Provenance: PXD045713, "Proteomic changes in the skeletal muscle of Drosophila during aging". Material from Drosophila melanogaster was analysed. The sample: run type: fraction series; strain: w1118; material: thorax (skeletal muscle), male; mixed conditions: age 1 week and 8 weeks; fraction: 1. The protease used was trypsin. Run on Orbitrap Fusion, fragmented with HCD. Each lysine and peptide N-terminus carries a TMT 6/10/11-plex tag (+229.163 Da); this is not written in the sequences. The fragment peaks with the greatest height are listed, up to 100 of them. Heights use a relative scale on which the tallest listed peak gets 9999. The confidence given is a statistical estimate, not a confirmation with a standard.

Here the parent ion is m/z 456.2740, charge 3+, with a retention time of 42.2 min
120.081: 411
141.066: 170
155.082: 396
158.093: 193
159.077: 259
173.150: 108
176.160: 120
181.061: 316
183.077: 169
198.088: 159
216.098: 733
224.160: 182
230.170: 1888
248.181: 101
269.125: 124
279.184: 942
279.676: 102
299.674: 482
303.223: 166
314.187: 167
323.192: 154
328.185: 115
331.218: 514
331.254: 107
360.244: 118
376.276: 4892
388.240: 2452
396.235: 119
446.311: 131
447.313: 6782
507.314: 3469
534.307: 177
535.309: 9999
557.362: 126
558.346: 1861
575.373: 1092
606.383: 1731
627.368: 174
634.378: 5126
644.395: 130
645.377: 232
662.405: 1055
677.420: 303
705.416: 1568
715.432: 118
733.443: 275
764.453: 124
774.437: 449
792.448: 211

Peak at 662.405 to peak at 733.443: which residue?
Taking the difference yields 71.038, in agreement with alanine (A), residue mass 71.037.

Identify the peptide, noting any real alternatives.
{"TGFVASQAK": "almost certain"}

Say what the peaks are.
b3 = 535.309 | y2 = 447.313 | b4 = 634.378 | y1 = 376.276 | a3 = 507.314 | b2 = 388.240 | intact tag = 230.170 | y3-NH3 = 558.346 | a4 = 606.383 | b5 = 705.416 | y3 = 575.373 | y4 = 662.405 | int. SQ = 216.098 | b1 = 331.218 | b6-H2O = 774.437 | F immonium = 120.081 | a5 = 677.420 | y5 = 733.443 | int. AS = 159.077 | y4-NH3 = 645.377 | b6 = 792.448 | y2^2+ = 224.160 | int. AS-H2O = 141.066 | a1 = 303.223 | int. SQ-H2O = 198.088 | y4-NH3^2+ = 323.192 | y4-H2O = 644.395 | y3-H2O = 557.362 | a6 = 764.453 | y5-H2O = 715.432 | a2 = 360.244 | y3-NH3^2+ = 279.676

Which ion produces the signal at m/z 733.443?
That peak, m/z 733.443, is y5: the last 5 residues (ASQAK), charge 1+.

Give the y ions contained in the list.
y1, y2, y3, y4 and y5.

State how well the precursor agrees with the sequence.
Theoretical m/z 456.2747; mass error -1.5 ppm.

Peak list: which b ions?
b1, b2, b3, b4, b5 and b6.